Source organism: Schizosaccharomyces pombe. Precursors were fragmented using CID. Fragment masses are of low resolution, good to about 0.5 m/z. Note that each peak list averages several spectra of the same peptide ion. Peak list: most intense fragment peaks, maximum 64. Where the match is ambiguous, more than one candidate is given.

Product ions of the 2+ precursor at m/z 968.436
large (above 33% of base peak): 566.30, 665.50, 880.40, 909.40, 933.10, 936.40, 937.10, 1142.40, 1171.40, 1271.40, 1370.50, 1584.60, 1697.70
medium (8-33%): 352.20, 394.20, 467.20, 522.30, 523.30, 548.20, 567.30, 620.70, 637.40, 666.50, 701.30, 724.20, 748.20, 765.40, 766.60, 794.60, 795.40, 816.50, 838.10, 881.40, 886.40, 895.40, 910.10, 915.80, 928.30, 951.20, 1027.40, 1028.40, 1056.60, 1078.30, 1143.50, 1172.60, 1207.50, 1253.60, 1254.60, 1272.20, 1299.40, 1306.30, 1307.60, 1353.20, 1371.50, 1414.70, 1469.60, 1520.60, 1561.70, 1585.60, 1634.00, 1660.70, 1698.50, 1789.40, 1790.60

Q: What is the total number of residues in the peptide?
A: Residue count: 16.

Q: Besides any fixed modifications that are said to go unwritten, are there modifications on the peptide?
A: Yes; oxidation on M13.

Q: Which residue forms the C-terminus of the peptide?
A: Lysine (K).

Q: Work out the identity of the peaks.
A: 522.30 (y4), 765.40 (y6 +QD), 880.40 (y7 +D), 1027.40 (y8 +F), 1142.40 (y9 +D), 1271.40 (y10 +E), 1370.50 (y11 +V), 1469.60 (y12 +V), 1584.60 (y13 +D), 1697.70 (y14 +I), 352.20 (b3 +THI), 467.20 (b4 +D), 566.30 (b5 +V), 665.50 (b6 +V), 794.60 (b7 +E), 909.40 (b8 +D), 1056.60 (b9 +F), 1171.40 (b10 +D), 1299.40 (b11 +Q), 1414.70 (b12 +D), 1561.70 (b13 +M[+15.9949]), 1660.70 (b14 +V), 895.40 (b15++ +E), 748.20 (y6-NH3), 548.20 (b5-H2O), 637.40 (y5 or a6), 567.30 (b5 M+1), 666.50 (b6 M+1), 766.60 (y6 M+1), 795.40 (b7 M+1), 881.40 (y7 M+1), 1143.50 (y9 M+1), 1172.60 (b10 M+1), 1371.50 (y11 M+1), 1585.60 (y13 M+1), 1698.50 (y14 M+1)

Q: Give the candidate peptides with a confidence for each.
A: THIDVVEDFDQDM[+15.9949]VEK - 99%

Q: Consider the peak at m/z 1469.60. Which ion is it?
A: The peak at m/z 1469.60 is the ion y12, which here means the last 12 residues (VVEDFDQDMVEK), charge 1+.

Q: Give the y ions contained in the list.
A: y4, y6, y7, y8, y9, y10, y11, y12, y13 and y14.